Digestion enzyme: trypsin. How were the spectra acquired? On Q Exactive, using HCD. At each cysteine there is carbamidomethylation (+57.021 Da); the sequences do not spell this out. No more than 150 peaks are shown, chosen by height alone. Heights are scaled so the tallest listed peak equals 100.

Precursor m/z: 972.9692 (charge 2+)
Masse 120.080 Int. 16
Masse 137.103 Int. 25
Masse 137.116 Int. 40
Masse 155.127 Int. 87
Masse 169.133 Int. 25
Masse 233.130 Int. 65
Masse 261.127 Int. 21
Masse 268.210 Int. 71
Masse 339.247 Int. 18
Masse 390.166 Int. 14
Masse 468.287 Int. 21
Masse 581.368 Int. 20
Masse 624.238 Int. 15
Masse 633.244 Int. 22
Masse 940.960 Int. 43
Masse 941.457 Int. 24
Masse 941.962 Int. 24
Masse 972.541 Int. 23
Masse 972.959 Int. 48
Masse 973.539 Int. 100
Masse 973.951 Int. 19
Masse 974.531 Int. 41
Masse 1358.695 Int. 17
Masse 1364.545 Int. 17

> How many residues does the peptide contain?
Number of residues: 16.

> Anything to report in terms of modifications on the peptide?
Yes. What should be reported: oxidation on M1 and a heavy SILAC label on K16.

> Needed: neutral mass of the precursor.
The m/z less the proton mass (1.00728), all multiplied by 2, is 1943.924 Da.

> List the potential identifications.
M[+15.9949]IEENSHCTFVIEALK[+8.0142] (0.99)

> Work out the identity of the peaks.
- imm(F), 120.080
- y1-H2O, 137.116
- y1, 155.127
- a2, 233.130
- b2, 261.127
- y2, 268.210
- y3, 339.247
- b3, 390.166
- y4, 468.287
- y5, 581.368
- b10-H2O(2+), 624.238
- b5, 633.244
- precursor-CH4SO(2+), 940.960
- precursor-CH4SO(2+) 13C, 941.457
- precursor-CH4SO(2+) 13C2, 941.962
- precursor(2+), 972.959
- b11, 1364.545